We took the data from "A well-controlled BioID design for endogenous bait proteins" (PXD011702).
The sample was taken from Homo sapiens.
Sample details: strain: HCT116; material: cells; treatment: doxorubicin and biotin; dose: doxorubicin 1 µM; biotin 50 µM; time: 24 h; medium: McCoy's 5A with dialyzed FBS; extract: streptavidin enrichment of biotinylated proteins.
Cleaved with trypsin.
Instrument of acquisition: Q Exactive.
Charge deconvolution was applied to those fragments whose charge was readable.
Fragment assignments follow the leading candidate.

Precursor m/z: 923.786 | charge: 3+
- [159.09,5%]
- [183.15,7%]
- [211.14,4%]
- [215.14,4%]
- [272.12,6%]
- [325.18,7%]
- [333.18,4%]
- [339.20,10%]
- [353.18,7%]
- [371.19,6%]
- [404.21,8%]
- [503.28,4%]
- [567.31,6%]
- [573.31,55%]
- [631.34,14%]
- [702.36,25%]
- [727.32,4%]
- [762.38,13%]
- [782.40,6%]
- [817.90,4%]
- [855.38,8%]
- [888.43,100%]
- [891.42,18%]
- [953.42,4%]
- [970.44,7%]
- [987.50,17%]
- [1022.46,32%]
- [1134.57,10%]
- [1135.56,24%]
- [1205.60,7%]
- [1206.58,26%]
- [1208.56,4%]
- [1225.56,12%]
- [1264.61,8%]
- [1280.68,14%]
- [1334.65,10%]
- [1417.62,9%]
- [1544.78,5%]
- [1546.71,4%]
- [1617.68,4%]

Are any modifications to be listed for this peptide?
Nope.

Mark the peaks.
m/z 215.14: a2
m/z 333.18: y3
m/z 339.20: LQP internal
m/z 353.18: b3-H2O
m/z 371.19: b3
m/z 404.21: y4
m/z 503.28: y5
m/z 631.34: y7
m/z 762.38: y8
m/z 782.40: b7
m/z 891.42: y9
m/z 1022.46: y10
m/z 1135.56: y11
m/z 1206.58: y12
m/z 1225.56: b11
m/z 1334.65: y13
m/z 1544.78: y15

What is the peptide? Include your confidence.
  ELQPSNLEADQPLQAIMEMGAVAADK [near certain, 99%]

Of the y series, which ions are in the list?
y3, y4, y5, y7, y8, y9, y10, y11, y12, y13 and y15.

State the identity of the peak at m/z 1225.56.
That peak, m/z 1225.56, is b11: the first 11 residues (ELQPSNLEADQ), charge 1+.